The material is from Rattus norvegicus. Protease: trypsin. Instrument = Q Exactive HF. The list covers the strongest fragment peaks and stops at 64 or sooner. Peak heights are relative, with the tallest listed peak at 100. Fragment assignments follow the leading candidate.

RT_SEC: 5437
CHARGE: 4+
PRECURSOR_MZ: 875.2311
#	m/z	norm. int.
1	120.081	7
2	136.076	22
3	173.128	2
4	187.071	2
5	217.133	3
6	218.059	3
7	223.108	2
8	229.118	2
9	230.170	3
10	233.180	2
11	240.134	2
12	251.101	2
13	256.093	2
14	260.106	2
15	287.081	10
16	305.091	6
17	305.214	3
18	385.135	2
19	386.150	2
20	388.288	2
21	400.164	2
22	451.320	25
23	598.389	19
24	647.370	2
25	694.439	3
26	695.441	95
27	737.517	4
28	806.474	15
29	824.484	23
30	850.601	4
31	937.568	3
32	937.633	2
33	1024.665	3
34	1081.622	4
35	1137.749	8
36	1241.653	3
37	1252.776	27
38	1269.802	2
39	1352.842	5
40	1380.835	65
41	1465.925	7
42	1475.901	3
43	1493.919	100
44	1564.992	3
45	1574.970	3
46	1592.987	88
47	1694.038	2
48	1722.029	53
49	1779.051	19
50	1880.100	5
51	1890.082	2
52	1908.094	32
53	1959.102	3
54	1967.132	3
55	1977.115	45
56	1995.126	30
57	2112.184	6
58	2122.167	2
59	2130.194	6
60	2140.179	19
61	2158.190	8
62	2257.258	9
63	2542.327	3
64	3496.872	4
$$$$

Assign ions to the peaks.
451.320 = y1 +K(+304.21), 598.389 = y2 +F, 695.441 = y3 +P, 824.484 = y4 +E, 937.568 = y5 +I, 1081.622 = y7 +GS, 1241.653 = y8 +C(+57.02), 737.517 = b1 +(+304.21)-K(+304.21), 850.601 = b2 +I, 937.633 = b3 +S, 1024.665 = b4 +S, 1137.749 = b5 +L, 1252.776 = b6 +D, 1380.835 = b7 +Q, 1493.919 = b8 +L, 1592.987 = b9 +V, 1722.029 = b10 +E, 1779.051 = b11 +G, 1908.094 = b12 +E, 1995.126 = b13 +S, 2158.190 = b14 +Y, 2257.258 = b15 +V, 806.474 = y4-H2O, 1475.901 = b8-H2O, 1574.970 = b9-H2O, 1890.082 = b12-H2O, 1977.115 = b13-H2O, 2140.179 = b14-H2O, 1352.842 = a7, 1465.925 = a8, 1564.992 = a9, 1694.038 = a10, 1880.100 = a12, 1967.132 = a13, 2130.194 = a14, 187.071 = int. EG, 218.059 = int. C(+57.02)G, 223.108 = int. SY-CO, 229.118 = int. LD, 251.101 = int. SY, 260.106 = int. VC(+57.02), 287.081 = int. C(+57.02)GS-H2O, 305.091 = int. C(+57.02)GS, 120.081 = immonium F, 136.076 = immonium Y, 305.214 = cleaved tag

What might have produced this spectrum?
- (+304.21)-K(+304.21)ISSLDQLVEGESYVC(+57.02)GSIEPFK(+304.21) (prob. 99%)

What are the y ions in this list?
y1, y2, y3, y4, y5, y7 and y8.